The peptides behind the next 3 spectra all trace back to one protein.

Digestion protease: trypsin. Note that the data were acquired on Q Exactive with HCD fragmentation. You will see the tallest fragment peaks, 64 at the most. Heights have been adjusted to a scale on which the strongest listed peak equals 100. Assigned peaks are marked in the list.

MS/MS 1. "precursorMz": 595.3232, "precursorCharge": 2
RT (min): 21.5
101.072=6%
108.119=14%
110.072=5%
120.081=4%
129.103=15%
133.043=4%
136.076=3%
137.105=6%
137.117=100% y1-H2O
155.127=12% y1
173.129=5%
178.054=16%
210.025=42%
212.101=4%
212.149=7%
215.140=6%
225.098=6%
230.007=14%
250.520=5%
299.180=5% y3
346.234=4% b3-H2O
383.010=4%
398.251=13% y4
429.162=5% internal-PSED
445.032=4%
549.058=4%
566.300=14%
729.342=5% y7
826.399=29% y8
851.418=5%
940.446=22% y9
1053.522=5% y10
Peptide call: K[+8.0142]INPSEDVGSK[+8.0142] (confidence 0.99)

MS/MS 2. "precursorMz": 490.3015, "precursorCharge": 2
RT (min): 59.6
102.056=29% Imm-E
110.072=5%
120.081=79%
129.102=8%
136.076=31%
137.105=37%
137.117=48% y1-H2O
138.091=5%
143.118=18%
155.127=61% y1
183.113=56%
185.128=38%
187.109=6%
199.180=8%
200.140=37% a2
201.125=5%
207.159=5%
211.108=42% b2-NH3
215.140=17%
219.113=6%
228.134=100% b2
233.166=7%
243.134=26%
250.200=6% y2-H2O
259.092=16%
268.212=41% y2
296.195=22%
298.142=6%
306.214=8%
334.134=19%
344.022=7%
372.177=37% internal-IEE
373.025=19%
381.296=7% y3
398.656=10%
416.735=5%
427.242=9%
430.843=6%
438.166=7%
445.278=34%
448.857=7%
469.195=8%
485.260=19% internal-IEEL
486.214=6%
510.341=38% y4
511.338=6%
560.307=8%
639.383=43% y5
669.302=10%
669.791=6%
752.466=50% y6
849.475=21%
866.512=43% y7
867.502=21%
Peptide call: LNIEELLK[+8.0142] (confidence 0.99)

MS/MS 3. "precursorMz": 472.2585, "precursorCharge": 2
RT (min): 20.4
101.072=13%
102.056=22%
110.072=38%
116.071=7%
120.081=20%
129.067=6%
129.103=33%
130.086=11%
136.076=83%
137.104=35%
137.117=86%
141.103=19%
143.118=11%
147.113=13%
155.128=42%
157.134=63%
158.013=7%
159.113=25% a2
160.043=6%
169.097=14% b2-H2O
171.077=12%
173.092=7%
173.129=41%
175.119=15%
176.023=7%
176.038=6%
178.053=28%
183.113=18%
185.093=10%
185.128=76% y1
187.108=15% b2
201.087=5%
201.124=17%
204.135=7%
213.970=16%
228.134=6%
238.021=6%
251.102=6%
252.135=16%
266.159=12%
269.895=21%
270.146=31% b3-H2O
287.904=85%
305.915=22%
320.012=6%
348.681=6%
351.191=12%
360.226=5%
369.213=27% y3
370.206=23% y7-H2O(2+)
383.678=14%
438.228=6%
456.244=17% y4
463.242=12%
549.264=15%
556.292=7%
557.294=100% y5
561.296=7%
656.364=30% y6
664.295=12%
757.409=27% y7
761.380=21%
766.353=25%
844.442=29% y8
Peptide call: VSTVTSPSR[+10.0083] (confidence 0.99)

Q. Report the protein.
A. Protein ELYS (AHCTF1, Q8WYP5, Homo sapiens).